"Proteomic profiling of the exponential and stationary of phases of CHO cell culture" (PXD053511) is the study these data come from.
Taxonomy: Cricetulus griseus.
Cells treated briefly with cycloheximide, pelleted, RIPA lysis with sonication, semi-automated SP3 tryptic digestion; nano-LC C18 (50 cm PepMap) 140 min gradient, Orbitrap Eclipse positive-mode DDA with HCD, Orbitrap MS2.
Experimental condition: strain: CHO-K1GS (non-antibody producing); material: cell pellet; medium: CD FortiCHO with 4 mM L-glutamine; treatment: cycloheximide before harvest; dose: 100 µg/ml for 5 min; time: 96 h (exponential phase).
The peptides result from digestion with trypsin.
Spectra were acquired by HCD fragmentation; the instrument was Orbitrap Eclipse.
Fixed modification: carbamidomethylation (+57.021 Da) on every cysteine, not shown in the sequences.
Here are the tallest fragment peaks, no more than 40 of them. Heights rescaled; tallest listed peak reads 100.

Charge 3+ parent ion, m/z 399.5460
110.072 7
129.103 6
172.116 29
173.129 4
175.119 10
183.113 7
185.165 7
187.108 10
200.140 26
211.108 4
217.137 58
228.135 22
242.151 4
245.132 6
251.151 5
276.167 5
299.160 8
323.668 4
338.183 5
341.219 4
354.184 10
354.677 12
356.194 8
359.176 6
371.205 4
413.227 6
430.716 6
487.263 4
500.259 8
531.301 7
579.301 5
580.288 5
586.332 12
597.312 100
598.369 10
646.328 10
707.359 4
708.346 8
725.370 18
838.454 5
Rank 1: MINLQPSHTR, probability 99%
Explained intensity: 72% | Backbone bonds with an ion: 8 of 9
Fragment ions: Imm-H 110.072 | y1 175.119 | IN-CO internal 200.140 | a2 217.137 | IN internal 228.135 | LQ internal 242.151 | b2 245.132 | y2 276.167 | y5 2+ 299.160 | INL internal 341.219 | y6-H2O 2+ 354.184 | y6-NH3 2+ 354.677 | NLQ internal 356.194 | b3 359.176 | y3 413.227 | y4 500.259 | y5-H2O 579.301 | y5-NH3 580.288 | y5 597.312 | y6-H2O 707.359 | y6-NH3 708.346 | y6 725.370 | y7 838.454